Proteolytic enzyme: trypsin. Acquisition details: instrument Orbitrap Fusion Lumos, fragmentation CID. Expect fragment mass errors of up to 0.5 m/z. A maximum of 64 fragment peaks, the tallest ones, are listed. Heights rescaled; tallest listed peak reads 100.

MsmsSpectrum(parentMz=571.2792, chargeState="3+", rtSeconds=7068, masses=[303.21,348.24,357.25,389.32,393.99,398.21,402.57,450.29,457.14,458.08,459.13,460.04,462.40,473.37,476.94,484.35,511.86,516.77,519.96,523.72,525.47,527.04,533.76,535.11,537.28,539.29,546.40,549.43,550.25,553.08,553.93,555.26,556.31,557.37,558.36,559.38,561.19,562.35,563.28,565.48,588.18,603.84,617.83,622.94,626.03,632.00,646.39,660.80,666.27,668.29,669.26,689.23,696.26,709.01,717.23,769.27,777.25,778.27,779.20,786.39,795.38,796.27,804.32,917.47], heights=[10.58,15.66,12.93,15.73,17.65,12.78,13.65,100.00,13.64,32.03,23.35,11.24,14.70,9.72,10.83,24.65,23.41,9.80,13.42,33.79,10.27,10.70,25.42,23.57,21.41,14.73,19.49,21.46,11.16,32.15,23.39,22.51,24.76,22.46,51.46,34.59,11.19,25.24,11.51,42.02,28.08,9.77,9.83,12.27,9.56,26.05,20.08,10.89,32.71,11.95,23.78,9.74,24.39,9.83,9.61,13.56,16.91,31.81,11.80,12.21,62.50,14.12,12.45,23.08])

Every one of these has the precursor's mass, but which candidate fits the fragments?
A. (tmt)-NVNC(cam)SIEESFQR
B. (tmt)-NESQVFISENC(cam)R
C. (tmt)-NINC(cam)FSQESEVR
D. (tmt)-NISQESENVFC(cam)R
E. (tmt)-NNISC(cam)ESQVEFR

Chosen: A ((tmt)-NVNC(cam)SIEESFQR). b and y ions matched in the spectrum: 10 for A, 3 for B, 1 for C, 2 for D and 2 for E.

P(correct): 0.99
Ions assigned: y2 (303.21); y6(2+) (398.21); y3 (450.29); b7(2+) (523.72); y4 (537.28); b3-H2O (539.29); precursor-H2O(3+) (565.48); b9(2+) (632.00); y5 (666.27); b5-H2O (786.39); y6 (795.38); y6 13C (796.27); b5 (804.32); b6 (917.47)